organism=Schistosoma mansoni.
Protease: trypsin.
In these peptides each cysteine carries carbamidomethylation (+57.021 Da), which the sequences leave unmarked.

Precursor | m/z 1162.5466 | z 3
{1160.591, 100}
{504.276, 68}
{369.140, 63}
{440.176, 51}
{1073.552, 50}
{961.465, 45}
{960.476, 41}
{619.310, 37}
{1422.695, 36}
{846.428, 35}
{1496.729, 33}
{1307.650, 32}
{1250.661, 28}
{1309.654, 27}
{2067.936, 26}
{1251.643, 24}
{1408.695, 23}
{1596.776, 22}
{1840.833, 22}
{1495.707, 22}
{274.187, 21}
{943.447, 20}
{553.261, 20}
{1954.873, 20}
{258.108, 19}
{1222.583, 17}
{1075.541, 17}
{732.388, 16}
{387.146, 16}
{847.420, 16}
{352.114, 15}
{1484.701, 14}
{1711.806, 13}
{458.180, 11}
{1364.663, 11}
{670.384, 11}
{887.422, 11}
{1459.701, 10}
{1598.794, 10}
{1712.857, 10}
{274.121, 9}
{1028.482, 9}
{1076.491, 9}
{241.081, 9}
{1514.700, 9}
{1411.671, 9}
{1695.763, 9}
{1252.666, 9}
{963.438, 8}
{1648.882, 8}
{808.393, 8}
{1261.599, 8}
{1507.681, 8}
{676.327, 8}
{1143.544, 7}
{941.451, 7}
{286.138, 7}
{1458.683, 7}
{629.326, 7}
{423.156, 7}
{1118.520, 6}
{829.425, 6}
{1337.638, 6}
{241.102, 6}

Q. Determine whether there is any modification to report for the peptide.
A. No, nothing to report.

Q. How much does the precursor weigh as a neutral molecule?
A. (m/z − 1.00728) × 3 = 3484.618 Da.

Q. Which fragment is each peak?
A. 274.19 -> y2+ +VR | 504.28 -> y4+ +TE | 619.31 -> y5+ +D | 732.39 -> y6+ +L | 846.43 -> y7+ +N | 960.48 -> y8+ +N | 1073.55 -> y9+ +L | 1160.59 -> y10+ +S | 1307.65 -> y11+ +F | 1408.70 -> y12+ +T | 1495.71 -> y13+ +S | 1596.78 -> y14+ +T | 1711.81 -> y15+ +D | 1840.83 -> y16+ +E | 1954.87 -> y17+ +N | 2067.94 -> y18+ +L | 1514.70 -> y27++ | 258.11 -> b2+ +EQ | 387.15 -> b3+ +E | 458.18 -> b4+ +A | 943.45 -> y8-NH3+ | 1143.54 -> y10-NH3+ | 847.42 -> y15-H2O++ | 241.08 -> b2-NH3+ | 369.14 -> b3-H2O+ | 440.18 -> b4-H2O+ | 553.26 -> b5-H2O+ | 286.14 -> internal-LGD

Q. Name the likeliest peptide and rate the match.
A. EQEALGDLGDDFKLNEDTSTFSLNNLDTEVR
P(correct): 99%

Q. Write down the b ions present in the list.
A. b2, b3 and b4.

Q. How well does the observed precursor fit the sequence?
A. Calculated m/z 1162.5445 implies an error of +1.8 ppm.